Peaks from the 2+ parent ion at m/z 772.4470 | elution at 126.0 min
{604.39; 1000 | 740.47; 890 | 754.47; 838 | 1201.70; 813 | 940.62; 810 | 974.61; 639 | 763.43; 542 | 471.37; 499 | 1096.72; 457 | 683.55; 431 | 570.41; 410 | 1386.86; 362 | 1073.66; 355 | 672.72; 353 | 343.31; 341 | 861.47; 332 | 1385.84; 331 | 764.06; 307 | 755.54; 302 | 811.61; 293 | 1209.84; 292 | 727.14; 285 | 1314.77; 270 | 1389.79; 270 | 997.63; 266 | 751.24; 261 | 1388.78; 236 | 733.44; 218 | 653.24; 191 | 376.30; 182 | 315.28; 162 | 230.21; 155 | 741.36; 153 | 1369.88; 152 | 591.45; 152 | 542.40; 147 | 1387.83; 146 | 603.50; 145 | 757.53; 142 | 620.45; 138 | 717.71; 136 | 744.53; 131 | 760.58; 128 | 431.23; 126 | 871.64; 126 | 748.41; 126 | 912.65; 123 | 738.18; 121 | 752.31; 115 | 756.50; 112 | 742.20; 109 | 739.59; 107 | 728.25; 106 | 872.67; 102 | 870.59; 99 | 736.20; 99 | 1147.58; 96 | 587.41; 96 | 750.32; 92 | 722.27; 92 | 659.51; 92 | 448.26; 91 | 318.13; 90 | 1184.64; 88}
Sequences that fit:
* [TMT6plex]-LQVLQEGVLC[Carbamidomethyl]R	0.99
Calculated monoisotopic mass: 1542.8755 Da
Explained intensity: 51%
Taxon: Homo sapiens
Neutral mass: 1542.879 Da
Order taken from the database: none
Assignments: 448.26 [y3]; 604.39 [y5]; 733.44 [y6]; 861.47 [y7]; 974.61 [y8]; 1073.66 [y9]; 1201.70 [y10]; 343.31 [b1]; 471.37 [b2]; 570.41 [b3]; 683.55 [b4]; 811.61 [b5]; 940.62 [b6]; 997.63 [b7]; 1096.72 [b8]; 1209.84 [b9]; 1369.88 [b10]; 318.13 [y2-NH3]; 1184.64 [y10-NH3]; 315.28 [a1]; 542.40 [a3]; 912.65 [a6]; 431.23 [y3-NH3 or y7++]; 763.43 [precursor-H2O++]

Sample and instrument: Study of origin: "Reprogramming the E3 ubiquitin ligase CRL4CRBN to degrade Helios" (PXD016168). Biological source: Homo sapiens. The sample: run type: fraction series; strain: Jurkat; material: cells; health: T-cell acute lymphoblastic leukemia cell line; time: 4 hours; tmt channels: vehicle (DMSO) x3, ALV1 1 µM, ALV2 1 µM; fraction: 10. Digest: trypsin. The mass spectrometer used was Orbitrap Fusion Lumos, with CID as the fragmentation method. Fragment tolerance: 0.5 m/z.